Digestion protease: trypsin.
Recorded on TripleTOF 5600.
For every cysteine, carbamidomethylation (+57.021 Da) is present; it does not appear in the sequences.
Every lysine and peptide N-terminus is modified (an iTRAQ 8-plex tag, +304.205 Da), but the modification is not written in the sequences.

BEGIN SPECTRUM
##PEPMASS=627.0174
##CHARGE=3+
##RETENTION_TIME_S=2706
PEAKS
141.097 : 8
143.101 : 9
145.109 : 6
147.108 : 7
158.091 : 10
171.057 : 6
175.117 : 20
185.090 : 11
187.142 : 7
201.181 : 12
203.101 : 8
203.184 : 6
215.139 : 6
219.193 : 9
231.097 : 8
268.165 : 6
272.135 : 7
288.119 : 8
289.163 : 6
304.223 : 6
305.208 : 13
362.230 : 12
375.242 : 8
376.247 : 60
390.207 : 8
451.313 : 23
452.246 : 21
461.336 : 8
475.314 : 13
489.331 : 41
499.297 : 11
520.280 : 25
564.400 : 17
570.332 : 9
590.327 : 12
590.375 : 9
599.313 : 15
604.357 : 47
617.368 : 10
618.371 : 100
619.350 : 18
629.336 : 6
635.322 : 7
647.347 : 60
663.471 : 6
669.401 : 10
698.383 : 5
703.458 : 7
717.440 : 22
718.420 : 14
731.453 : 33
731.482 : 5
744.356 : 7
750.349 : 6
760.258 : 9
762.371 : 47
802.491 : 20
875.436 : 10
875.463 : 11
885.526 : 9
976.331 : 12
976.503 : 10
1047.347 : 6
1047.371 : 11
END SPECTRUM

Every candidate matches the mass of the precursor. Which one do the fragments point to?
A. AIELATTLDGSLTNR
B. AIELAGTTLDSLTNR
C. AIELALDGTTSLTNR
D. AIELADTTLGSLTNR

AIELATTLDGSLTNR, choice A.

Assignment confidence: high, 99%
Annotated peaks: {"b3": 618.37, "b1": 376.25, "y6": 647.35, "y7": 762.37, "b2": 489.33, "b4": 731.45, "b5": 802.49, "y1": 175.12, "y5": 590.33, "y8": 875.46, "int(TT-H2O)": 185.09, "y9": 976.50, "y1-NH3": 158.09, "b6-H2O": 885.53, "a3": 590.38, "a2": 461.34, "y3": 390.21, "int(TT)": 203.10, "y7-H2O": 744.36, "int(TL-CO)": 187.14, "y2-NH3": 272.14, "a4": 703.46, "int(TL)": 215.14, "y2": 289.16, "y6-H2O": 629.34}